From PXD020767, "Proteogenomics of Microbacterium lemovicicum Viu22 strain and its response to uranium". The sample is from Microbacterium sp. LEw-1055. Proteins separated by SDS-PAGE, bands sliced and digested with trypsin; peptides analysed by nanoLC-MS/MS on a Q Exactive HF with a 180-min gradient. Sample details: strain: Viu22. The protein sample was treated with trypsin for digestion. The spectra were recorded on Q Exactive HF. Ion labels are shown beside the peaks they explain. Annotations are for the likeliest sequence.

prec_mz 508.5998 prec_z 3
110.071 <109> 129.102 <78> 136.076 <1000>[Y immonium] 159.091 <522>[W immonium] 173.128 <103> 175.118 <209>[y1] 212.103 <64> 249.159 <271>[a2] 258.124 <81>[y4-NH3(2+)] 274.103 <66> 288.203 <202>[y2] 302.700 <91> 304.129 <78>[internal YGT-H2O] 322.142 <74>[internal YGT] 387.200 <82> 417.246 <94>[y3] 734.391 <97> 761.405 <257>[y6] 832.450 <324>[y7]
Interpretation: IYGTAWATKDELR
Estimated probability: 90%
Modifications: none; Calculated mass: 1522.7780 Da; Error: -0.3 ppm; Matched intensity: 82%; Bonds covered: 5 of 12; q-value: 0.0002; Stretches of unproven order: I1-W6, T8-D10